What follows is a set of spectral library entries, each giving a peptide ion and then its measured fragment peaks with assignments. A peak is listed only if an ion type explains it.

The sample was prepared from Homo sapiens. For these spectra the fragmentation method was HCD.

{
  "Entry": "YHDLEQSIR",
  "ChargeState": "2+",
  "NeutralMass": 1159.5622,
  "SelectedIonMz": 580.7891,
  "MZ": [110.072, 112.088, 136.076, 173.129, 175.119, 183.114, 201.123, 253.094, 273.135, 288.205, 301.130, 366.177, 375.236, 416.155, 499.257, 503.298, 632.337, 745.421, 842.439, 860.448, 997.512],
  "relInt": [3818, 178, 3494, 274, 2297, 224, 1000, 1378, 2235, 476, 5913, 205, 327, 1481, 4666, 1566, 1335, 3364, 312, 10000, 337],
  "ann": ["imm H", "imm R-NH3", "imm Y", "internal-SI-CO", "y1", "internal-SI-H2O", "internal-SI", "internal-HD", "a2", "y2", "b2", "internal-HDL", "y3", "b3", "y8 2+", "y4", "y5", "y6", "y7-H2O", "y7", "y8"]
}
How sure: 0.99

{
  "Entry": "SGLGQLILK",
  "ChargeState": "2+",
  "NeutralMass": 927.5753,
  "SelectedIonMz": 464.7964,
  "MZ": [117.067, 129.103, 130.087, 143.119, 145.061, 147.113, 171.113, 186.088, 199.181, 227.176, 240.135, 242.187, 258.145, 260.198, 299.172, 315.167, 373.283, 392.770, 412.257, 426.203, 455.791, 486.366, 538.300, 539.290, 556.312, 597.404, 614.423, 651.384, 654.422, 671.448, 784.531, 841.552],
  "relInt": [748, 625, 550, 863, 1156, 1249, 479, 640, 110, 232, 106, 123, 501, 1627, 2312, 193, 803, 723, 1472, 118, 320, 981, 270, 211, 442, 346, 833, 120, 300, 10000, 1602, 1012],
  "ann": ["a2", "y1-H2O", "y1-NH3", "internal-GL-CO", "b2", "y1", "internal-GL", "internal-GQ", "internal-LI-CO", "internal-LI", "b3-H2O", "y2-H2O", "b3", "y2", "internal-LGQ", "b4", "y3", "y7 2+", "internal-LGQL", "b5-NH3", "precursor-H2O 2+", "y4", "b6-H2O", "b6-NH3", "b6", "y5-NH3", "y5", "b7-H2O", "y6-NH3", "y6", "y7", "y8"]
}
How sure: 0.99

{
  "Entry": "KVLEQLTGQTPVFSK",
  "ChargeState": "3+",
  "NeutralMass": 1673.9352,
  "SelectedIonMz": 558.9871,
  "MZ": [120.081, 129.102, 130.086, 147.113, 159.077, 169.133, 197.128, 215.138, 228.171, 234.145, 289.170, 371.191, 381.211, 431.225, 470.302, 577.333, 598.351, 678.376, 711.435, 863.461, 964.507],
  "relInt": [1360, 4604, 832, 810, 534, 1340, 2632, 816, 828, 2930, 850, 1112, 3594, 1018, 1013, 10000, 4880, 3875, 5601, 3809, 1599],
  "ann": ["imm F", "y1-H2O", "y1-NH3", "y1", "internal-TG", "internal-PV-CO", "internal-PV", "internal-LT", "b2", "y2", "y5 2+", "internal-LEQ", "y3", "internal-PVFS", "b4", "y5", "b5", "y6", "b6", "y8", "y9"]
}
How sure: 0.99

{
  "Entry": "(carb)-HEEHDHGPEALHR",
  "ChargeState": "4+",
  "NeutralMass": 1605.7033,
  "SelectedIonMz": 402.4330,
  "MZ": [153.077, 156.592, 175.119, 181.072, 213.134, 248.653, 306.162, 312.177, 353.189, 390.212, 398.175, 398.425, 425.261, 458.741, 496.298, 556.218, 625.340, 779.410],
  "relInt": [1161, 1597, 3516, 725, 1444, 1121, 1428, 8042, 10000, 1970, 7114, 4712, 3430, 1658, 3147, 1236, 1122, 446],
  "ann": ["a1", "y2 2+", "y1", "b1", "y3 2+", "y4 2+", "y8 3+", "y2", "y6-NH3 2+", "y7 2+", "precursor-NH3 4+", "precursor-NH3 4+ isotope", "y3", "y8 2+", "y4", "b9 2+", "y5", "y7"]
}
How sure: 0.99

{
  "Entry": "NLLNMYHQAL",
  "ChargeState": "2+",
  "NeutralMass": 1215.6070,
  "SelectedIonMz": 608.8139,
  "MZ": [110.072, 132.103, 136.076, 200.140, 211.109, 228.135, 246.092, 266.126, 273.136, 301.131, 313.189, 323.209, 324.191, 337.165, 341.220, 409.157, 429.190, 432.173, 468.259, 546.214, 560.233, 614.290, 762.364, 859.385, 876.409, 972.465, 989.492],
  "relInt": [1186, 486, 583, 10000, 336, 3081, 301, 1584, 237, 1209, 659, 981, 736, 209, 2094, 353, 957, 363, 1458, 971, 443, 221, 408, 782, 1188, 417, 977],
  "ann": ["imm H", "y1", "imm Y", "a2", "b2-NH3", "b2", "internal-NM", "internal-HQ", "internal-YH-CO", "internal-YH", "y3-H2O", "b3-H2O", "b3-NH3", "internal-HQA", "b3", "internal-NMY", "internal-YHQ", "internal-MYH", "y4", "internal-NMYH", "internal-MYHQ", "y5-NH3", "y6", "y7-NH3", "y7", "y8-NH3", "y8"]
}
How sure: 0.99